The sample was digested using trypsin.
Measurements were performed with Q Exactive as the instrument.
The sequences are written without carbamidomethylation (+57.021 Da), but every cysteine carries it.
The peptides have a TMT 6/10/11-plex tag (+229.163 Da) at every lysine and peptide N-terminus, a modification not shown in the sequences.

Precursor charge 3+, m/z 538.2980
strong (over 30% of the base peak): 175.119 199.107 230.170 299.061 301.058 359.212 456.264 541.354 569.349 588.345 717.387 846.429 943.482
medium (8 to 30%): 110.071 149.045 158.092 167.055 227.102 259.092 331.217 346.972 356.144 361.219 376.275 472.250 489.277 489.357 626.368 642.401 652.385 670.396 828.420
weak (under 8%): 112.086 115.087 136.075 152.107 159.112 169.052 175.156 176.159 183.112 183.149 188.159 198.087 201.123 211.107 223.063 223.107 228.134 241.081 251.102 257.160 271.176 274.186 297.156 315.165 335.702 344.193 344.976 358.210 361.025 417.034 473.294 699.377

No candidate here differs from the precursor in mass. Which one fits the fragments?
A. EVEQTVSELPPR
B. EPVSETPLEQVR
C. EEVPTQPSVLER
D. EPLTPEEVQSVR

Pick D, EPLTPEEVQSVR. Compare the matched b and y ions: 2 for A, 4 for B, 2 for C and 12 for D.

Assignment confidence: 0.99
Fragment assignments: Imm-R-NH3 at 112.09, y1-NH3 at 158.09, y1 at 175.12, internal TP at 199.11, internal PE at 227.10, internal VQ at 228.13, tag ion at 230.17, internal EE-H2O at 241.08, y2-NH3 at 257.16, internal EE at 259.09, y2 at 274.19, internal VQS-H2O at 297.16, internal VQS at 315.17, a1 at 331.22, y3-NH3 at 344.19, internal PEE at 356.14, b1 at 359.21, y3 at 361.22, b2 at 456.26, y4 at 489.28, a3 at 541.35, b3 at 569.35, y5 at 588.35, a4 at 642.40, b4-H2O at 652.39, b4 at 670.40, y6-H2O at 699.38, y6 at 717.39, y7-H2O at 828.42, y7 at 846.43, y8 at 943.48